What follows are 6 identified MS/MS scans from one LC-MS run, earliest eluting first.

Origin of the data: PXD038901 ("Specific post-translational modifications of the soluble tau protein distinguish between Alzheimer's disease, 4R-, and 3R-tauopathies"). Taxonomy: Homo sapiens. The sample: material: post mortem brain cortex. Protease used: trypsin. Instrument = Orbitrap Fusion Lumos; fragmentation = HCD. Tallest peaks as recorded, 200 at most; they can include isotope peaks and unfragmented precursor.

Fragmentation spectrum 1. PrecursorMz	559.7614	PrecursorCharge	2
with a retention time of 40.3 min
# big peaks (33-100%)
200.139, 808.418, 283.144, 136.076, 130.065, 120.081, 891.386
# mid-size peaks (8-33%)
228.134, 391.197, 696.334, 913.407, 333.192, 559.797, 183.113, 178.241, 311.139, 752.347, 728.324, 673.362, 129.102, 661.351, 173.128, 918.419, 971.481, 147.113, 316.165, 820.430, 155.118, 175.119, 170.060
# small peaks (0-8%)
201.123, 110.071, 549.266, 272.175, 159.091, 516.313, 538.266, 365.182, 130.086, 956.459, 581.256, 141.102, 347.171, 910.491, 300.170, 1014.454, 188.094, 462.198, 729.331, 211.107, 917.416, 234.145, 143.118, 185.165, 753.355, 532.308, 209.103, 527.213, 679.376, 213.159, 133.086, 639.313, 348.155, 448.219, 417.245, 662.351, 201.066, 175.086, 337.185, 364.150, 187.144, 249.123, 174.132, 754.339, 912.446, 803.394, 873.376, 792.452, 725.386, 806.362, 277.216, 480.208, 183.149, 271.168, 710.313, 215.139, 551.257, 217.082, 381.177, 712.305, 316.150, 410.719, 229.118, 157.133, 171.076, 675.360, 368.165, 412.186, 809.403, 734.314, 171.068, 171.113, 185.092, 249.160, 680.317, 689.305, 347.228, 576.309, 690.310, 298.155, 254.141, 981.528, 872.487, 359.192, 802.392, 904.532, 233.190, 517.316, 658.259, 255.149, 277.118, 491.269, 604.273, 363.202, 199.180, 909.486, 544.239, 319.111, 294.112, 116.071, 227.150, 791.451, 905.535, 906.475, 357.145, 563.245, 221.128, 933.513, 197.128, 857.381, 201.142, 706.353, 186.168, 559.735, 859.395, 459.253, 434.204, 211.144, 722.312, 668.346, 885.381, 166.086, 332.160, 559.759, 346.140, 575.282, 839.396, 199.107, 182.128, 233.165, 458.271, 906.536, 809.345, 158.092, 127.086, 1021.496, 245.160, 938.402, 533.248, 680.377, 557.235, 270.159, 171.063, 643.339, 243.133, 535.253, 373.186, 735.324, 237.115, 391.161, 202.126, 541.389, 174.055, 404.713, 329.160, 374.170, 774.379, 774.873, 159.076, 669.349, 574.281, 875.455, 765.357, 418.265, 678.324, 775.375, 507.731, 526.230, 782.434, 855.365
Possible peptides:
#1 NLYFTDW(+31.99)K, probability 90%
Precursor mass error: +0.2 ppm
Source protein: Nidogen-1 (NID1, P14543)
Species: Homo sapiens
Order not shown by the fragments: N1-L2
Peak annotations: 147.113 y1, 365.182 y2, 480.208 y3, 581.256 y4, 728.324 y5, 891.386 y6, 228.134 b2, 391.197 b3, 538.266 b4, 639.313 b5, 754.339 b6, 129.102 y1-H2O, 130.086 y1-NH3, 347.171 y2-H2O, 348.155 y2-NH3, 462.198 y3-H2O, 563.245 y4-H2O, 710.313 y5-H2O, 873.376 y6-H2O, 211.107 b2-NH3, 373.186 b3-H2O, 374.170 b3-NH3, 200.139 a2, 363.202 a3, 559.759 p++, 346.140 internal FTD-H2O, 364.150 internal FTD, 412.186 internal YFT, 527.213 internal YFTD, 120.081 imm F, 136.076 imm Y, 159.091 imm W, 201.142 a2 isotope, 729.331 y5 isotope

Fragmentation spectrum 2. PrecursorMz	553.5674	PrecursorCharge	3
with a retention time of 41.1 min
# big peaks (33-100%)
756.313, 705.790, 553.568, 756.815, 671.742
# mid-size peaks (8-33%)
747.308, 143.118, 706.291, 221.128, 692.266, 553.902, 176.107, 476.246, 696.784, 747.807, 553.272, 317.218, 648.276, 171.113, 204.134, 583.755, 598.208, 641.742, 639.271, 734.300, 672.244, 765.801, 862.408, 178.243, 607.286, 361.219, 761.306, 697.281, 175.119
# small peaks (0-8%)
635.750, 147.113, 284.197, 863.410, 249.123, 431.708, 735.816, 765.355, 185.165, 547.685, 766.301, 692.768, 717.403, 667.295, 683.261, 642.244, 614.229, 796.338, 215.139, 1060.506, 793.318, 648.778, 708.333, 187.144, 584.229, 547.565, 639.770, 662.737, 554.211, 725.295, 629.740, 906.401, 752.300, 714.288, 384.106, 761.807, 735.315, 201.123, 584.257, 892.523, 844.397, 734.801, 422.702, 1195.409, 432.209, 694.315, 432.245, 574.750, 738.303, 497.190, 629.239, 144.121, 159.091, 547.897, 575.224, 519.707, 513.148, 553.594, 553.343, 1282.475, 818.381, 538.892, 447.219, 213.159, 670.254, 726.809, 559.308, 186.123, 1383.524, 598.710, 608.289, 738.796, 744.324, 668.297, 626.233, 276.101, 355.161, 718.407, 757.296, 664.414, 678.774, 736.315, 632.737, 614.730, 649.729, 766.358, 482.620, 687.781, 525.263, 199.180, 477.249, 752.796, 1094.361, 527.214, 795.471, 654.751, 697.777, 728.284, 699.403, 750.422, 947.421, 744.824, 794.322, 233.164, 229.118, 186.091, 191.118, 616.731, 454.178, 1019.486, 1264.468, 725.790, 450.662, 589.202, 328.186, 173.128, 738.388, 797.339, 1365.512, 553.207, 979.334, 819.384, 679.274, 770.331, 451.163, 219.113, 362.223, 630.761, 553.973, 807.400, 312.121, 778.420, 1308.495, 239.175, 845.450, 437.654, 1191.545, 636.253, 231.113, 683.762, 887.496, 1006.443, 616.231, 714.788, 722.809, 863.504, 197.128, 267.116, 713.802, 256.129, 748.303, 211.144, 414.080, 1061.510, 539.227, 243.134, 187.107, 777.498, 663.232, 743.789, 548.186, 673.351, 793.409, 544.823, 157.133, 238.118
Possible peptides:
#1 FTDEYQLYEDIGK and a calcium ion in place of two protons (+37.947 Da), position not fixed by the fragments, probability 90%
Source protein: Calcium/calmodulin-dependent protein kinase type II subunit beta (CAMK2B, Q13554)
Species: Homo sapiens
Peak annotations: 147.113 y1, 204.134 y2, 317.218 y3, 432.245 y4, 583.755 y9++, 648.276 y10++, 705.790 y11++, 756.313 y12++, 249.123 b2, 186.123 y2-H2O, 187.107 y2-NH3, 574.750 y9-H2O++, 639.271 y10-H2O++, 696.784 y11-H2O++, 747.308 y12-H2O++, 231.113 b2-H2O, 221.128 a2, 547.565 p-H2O+++, 553.568 p+++, 547.897 p-H2O+++ isotope, 553.902 p+++ isotope, 584.257 y9++ isotope, 639.770 y10-H2O++ isotope, 648.778 y10++ isotope, 697.281 y11-H2O++ isotope, 697.777 y11-H2O++ 2nd isotope, 706.291 y11++ isotope, 747.807 y12-H2O++ isotope, 748.303 y12-H2O++ 2nd isotope, 756.815 y12++ isotope

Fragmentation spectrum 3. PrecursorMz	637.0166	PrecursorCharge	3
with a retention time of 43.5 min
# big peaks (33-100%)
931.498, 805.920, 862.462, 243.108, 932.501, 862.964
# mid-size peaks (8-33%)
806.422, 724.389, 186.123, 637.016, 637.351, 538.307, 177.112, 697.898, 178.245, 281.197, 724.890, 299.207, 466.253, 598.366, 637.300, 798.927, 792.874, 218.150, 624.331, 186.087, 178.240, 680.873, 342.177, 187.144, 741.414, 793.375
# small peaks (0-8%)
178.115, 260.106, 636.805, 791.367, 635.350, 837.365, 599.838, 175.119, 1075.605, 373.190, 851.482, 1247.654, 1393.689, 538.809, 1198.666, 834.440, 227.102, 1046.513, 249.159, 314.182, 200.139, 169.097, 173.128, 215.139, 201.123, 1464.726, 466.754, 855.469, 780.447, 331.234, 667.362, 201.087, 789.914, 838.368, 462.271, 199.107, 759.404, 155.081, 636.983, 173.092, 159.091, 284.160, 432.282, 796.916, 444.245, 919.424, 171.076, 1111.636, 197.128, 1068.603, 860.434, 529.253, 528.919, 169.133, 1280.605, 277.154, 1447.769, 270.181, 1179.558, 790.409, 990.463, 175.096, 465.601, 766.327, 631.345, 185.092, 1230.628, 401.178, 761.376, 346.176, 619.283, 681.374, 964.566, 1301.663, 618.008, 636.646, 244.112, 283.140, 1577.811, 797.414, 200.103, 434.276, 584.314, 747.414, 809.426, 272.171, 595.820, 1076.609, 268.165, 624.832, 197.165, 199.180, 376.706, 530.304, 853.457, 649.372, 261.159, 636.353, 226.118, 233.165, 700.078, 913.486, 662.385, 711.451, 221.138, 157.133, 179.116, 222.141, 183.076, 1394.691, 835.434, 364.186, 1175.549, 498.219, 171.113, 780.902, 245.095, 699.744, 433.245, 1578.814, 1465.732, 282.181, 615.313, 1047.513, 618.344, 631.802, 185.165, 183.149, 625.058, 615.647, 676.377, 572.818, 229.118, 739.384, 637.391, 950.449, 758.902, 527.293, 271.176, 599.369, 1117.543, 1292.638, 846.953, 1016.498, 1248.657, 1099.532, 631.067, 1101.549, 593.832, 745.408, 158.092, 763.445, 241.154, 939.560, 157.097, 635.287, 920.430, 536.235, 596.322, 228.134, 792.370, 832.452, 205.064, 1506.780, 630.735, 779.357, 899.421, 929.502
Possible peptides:
#1 GKLYSLGN(+0.98)GRWMLTLAK, probability 99%
Precursor mass error: -0.6 ppm
Source protein: 2',3'-cyclic-nucleotide 3'-phosphodiesterase (CNP, P09543)
Species: Homo sapiens
Order not shown by the fragments: G9-L13, A16-K17
Peak annotations: 218.150 y2, 331.234 y3, 432.282 y4, 1075.605 y9, 538.307 y9++, 595.820 y10++, 1247.654 y11, 624.331 y11++, 680.873 y12++, 1447.769 y13, 724.389 y13++, 805.920 y14++, 862.462 y15++, 618.008 y16+++, 186.123 b2, 299.207 b3, 462.271 b4, 662.385 b6, 834.440 b8, 739.384 b13++, 789.914 b14++, 200.139 y2-H2O, 201.123 y2-NH3, 1230.628 y11-NH3, 796.916 y14-H2O++, 853.457 y15-H2O++, 169.097 b2-NH3, 281.197 b3-H2O, 282.181 b3-NH3, 780.902 b14-H2O++, 434.276 a4, 631.345 p-NH3+++, 637.016 p+++, 346.176 internal LYS-H2O, 364.186 internal LYS, 159.091 imm W, 538.809 y9++ isotope, 596.322 y10++ isotope, 618.344 y16+++ isotope, 624.832 y11++ isotope, 637.351 p+++ isotope, 681.374 y12++ isotope, 724.890 y13++ isotope, 790.409 b14++ isotope, 797.414 y14-H2O++ isotope, 806.422 y14++ isotope, 862.964 y15++ isotope, 1076.609 y9 isotope, 1248.657 y11 isotope

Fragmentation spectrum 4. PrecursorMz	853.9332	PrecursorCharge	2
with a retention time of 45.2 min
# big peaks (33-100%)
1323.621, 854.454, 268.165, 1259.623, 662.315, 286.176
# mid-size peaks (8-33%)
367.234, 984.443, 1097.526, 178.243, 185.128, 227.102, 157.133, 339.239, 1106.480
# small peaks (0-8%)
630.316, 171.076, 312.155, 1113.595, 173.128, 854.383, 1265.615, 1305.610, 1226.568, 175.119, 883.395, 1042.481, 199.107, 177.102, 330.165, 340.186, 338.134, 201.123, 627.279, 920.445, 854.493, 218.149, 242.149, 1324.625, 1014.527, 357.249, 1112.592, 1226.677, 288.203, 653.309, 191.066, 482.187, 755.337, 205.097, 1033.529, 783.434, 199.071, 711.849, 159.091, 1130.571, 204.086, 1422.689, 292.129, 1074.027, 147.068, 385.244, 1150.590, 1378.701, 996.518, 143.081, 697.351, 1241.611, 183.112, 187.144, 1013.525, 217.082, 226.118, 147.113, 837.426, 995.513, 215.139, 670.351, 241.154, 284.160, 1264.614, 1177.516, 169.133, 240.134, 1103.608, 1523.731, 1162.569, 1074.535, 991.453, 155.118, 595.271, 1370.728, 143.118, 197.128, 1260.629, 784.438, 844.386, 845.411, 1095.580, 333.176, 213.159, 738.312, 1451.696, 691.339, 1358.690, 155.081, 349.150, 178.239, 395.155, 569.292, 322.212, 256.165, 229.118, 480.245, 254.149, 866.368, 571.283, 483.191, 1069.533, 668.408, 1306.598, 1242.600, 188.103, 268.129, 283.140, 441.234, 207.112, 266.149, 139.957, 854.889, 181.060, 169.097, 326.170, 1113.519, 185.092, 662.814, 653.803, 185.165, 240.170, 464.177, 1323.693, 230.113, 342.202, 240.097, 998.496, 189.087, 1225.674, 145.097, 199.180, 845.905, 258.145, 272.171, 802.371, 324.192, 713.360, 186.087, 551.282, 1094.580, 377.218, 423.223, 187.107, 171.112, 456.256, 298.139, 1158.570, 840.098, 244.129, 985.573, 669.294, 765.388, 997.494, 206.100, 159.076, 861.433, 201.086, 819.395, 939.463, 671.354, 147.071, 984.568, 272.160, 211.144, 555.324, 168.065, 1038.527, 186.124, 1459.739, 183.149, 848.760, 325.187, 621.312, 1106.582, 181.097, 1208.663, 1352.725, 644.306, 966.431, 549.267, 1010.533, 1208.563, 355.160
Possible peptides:
#1 ESLLDGGNKVVISGFGD, probability 85%
Precursor mass error: -0.3 ppm
Source protein: Agrin (AGRN, O00468)
Species: Homo sapiens
Order not shown by the fragments: E1-S2, D5-V10, G16-D17
Peak annotations: 191.066 y2, 338.134 y3, 395.155 y4, 482.187 y5, 595.271 y6, 1264.614 y13, 217.082 b2, 330.165 b3, 1013.525 b10, 1112.592 b11, 1225.674 b12, 464.177 y5-H2O, 199.071 b2-H2O, 312.155 b3-H2O, 995.513 b10-H2O, 1094.580 b11-H2O, 189.087 a2, 845.411 p-NH3++, 483.191 y5 isotope, 996.518 b10-H2O isotope

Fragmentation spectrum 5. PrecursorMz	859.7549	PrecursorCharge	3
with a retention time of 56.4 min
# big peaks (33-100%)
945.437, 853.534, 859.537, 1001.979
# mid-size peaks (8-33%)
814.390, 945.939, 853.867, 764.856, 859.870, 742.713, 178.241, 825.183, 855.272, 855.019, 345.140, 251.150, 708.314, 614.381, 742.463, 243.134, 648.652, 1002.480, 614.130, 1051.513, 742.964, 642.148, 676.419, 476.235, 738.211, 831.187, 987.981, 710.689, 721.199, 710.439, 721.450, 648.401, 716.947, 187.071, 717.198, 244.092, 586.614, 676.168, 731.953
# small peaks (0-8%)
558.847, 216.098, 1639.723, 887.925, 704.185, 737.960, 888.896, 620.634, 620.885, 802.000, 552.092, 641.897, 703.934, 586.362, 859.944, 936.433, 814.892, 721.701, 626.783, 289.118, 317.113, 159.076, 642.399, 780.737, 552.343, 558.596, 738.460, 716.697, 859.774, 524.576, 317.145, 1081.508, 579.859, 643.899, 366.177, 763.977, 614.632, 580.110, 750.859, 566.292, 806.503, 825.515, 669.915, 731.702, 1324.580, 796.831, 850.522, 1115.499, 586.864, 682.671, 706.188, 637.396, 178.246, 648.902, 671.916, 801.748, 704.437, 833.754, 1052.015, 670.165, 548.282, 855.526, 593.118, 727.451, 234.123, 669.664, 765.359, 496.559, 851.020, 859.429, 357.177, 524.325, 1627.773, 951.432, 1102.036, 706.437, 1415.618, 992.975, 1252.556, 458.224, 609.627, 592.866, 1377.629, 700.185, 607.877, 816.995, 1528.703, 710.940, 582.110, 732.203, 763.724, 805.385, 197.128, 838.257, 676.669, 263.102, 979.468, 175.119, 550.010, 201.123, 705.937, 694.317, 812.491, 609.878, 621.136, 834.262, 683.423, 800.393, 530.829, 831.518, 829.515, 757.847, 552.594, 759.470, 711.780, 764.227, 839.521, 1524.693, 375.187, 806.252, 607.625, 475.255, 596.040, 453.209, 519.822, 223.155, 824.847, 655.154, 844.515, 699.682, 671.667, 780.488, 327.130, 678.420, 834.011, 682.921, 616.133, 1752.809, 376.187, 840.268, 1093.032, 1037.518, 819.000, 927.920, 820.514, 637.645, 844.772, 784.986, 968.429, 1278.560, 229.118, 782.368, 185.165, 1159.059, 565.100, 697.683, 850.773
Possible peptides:
#1 LHDSISEEGFHYLVFDLVTGGEL, probability 99%
Precursor mass error: -0.2 ppm
Order not shown by the fragments: L1-H2, S6-E7, E8-G9, E22-L23
Peak annotations: 375.187 y4, 476.235 y5, 251.150 b2, 366.177 b3, 453.209 b4, 566.292 b5, 782.368 b7, 968.429 b9, 1115.499 b10, 1252.556 b11, 626.783 b11++, 1415.618 b12, 708.314 b12++, 1528.703 b13, 764.856 b13++, 1627.773 b14, 814.390 b14++, 887.925 b15++, 945.437 b16++, 1001.979 b17++, 1051.513 b18++, 1102.036 b19++, 1159.059 b21++, 243.134 y2-H2O, 357.177 y4-H2O, 458.224 y5-H2O, 548.282 b5-H2O, 805.385 b14-H2O++, 936.433 b16-H2O++, 992.975 b17-H2O++, 1093.032 b19-H2O++, 223.155 a2, 216.098 internal TGG, 244.092 internal GGE, 345.140 internal TGGE, 376.187 internal FDL, 475.255 internal LVFD, 765.359 b13++ isotope, 814.892 b14++ isotope, 945.939 b16++ isotope, 1002.480 b17++ isotope, 1052.015 b18++ isotope

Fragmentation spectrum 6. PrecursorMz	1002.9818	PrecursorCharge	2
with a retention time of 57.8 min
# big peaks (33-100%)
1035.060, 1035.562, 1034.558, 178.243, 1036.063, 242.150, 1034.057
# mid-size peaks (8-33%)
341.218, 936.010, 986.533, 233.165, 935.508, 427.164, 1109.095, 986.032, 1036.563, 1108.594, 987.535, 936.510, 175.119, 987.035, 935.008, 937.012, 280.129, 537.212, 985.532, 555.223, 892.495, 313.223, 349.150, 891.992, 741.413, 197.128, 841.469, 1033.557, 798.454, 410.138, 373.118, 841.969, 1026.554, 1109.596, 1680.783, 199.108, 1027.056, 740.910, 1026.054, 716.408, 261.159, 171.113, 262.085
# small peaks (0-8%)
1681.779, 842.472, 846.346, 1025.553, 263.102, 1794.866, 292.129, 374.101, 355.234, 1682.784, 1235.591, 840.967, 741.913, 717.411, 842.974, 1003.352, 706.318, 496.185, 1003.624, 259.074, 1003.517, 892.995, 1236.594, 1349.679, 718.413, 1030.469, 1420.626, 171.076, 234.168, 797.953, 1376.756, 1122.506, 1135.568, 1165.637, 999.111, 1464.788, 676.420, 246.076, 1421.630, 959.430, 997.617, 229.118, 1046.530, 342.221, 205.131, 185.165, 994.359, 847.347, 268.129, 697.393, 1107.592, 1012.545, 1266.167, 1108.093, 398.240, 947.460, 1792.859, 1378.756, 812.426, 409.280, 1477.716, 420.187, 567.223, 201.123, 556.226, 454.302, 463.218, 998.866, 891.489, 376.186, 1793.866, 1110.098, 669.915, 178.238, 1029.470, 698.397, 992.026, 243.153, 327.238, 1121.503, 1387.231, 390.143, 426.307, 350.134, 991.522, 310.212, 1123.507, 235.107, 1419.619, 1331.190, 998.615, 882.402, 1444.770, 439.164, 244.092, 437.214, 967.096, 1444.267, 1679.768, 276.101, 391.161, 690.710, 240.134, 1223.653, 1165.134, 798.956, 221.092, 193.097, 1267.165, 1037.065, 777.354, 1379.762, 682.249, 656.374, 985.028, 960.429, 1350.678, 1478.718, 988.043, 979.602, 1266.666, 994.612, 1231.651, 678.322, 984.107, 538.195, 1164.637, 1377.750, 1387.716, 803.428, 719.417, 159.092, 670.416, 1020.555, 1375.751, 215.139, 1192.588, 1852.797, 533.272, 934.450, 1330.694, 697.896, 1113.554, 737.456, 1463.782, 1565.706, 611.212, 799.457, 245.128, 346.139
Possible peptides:
#1 GALVLGYEGWLAGYQM(+15.99)NF, probability 90%
Precursor mass error: +2.0 ppm
Source protein: Non-selective voltage-gated ion channel VDAC1 (VDAC1, P21796)
Species: Homo sapiens
Order not shown by the fragments: G1-L3, G6-E8, G9-W10, A12-Y14, N17-F18
Peak annotations: 280.129 y2, 427.164 y3, 555.223 y4, 846.346 y7, 959.430 y8, 242.150 b3, 341.218 b4, 454.302 b5, 803.428 b8, 1046.530 b10, 263.102 y2-NH3, 410.138 y3-NH3, 537.212 y4-H2O, 538.195 y4-NH3, 656.374 b7-H2O, 313.223 a4, 426.307 a5, 159.092 imm W, 243.153 b3 isotope, 342.221 b4 isotope, 556.226 y4 isotope, 847.347 y7 isotope, 960.429 y8 isotope